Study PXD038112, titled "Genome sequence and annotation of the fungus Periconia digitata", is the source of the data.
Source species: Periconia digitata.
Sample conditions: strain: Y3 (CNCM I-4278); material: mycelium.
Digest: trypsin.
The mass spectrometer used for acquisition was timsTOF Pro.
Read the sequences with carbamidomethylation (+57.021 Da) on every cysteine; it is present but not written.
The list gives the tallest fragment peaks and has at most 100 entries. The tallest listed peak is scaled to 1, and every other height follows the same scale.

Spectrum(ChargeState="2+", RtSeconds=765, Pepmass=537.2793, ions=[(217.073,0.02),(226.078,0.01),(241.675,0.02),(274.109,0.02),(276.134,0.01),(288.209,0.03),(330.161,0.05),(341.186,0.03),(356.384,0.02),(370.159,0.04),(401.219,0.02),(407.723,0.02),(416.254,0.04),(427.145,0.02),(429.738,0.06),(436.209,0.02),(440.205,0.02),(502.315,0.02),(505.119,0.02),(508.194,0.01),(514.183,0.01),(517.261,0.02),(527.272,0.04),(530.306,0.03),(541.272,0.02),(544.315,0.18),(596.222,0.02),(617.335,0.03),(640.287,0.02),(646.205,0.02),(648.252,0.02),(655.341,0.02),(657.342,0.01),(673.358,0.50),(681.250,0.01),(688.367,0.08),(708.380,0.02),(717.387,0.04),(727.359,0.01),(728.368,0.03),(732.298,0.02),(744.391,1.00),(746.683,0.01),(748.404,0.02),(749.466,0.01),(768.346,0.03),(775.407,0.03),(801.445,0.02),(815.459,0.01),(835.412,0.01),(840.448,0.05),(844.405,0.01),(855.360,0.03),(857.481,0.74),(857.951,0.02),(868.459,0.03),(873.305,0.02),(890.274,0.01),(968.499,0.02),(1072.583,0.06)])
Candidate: SELAEQQLR
Confidence: confident, 99%
Next best: none found
Theoretical neutral mass: 1072.5513 Da
Backbone bonds with an ion: 5 of 8
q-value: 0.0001
From protein: Uncharacterized protein (PDIGIT_LOCUS4203, A0A9W4UA51)
Precursor neutral mass: 1072.544 Da
Fragment ions:
416.254: y3
544.315: y4
673.358: y5
744.391: y6
857.481: y7
330.161: b3
655.341: y5-18
727.359: y6-17
840.448: y7-17
968.499: y8-18
640.287: b6-18
768.346: b7-18